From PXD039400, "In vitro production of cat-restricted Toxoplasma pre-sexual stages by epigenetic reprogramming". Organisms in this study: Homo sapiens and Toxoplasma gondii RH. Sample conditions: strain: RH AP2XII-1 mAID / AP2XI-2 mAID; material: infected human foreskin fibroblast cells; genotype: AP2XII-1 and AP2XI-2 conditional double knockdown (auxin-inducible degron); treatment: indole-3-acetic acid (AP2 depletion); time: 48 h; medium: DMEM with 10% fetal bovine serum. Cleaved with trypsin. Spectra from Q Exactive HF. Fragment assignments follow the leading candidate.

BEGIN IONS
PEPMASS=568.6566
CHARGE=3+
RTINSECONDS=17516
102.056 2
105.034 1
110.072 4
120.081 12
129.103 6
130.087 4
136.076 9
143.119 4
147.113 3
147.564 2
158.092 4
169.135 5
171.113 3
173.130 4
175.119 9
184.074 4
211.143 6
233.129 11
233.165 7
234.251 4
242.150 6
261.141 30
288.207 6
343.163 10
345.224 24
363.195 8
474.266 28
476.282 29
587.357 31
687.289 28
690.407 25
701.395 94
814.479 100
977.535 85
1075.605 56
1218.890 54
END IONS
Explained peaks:
  175.119 y1
  288.207 y2
  345.224 y3
  474.266 y4
  587.357 y5
  701.395 y6
  814.479 y7
  977.535 y8
  158.092 y1-NH3
  143.119 internal GI-CO
  171.113 internal GI
  211.143 internal LP
  102.056 Imm-E
  120.081 Imm-F
  136.076 Imm-Y
Putative peptide: GAQFLLPYINLEGIR
Certainty: 0.98
PTMs: none
Molecular formula: C80H126N20O21
Cleavages seen: 8 of 14
Neutral mass: 1702.948 Da
Order taken from the database: G1-P7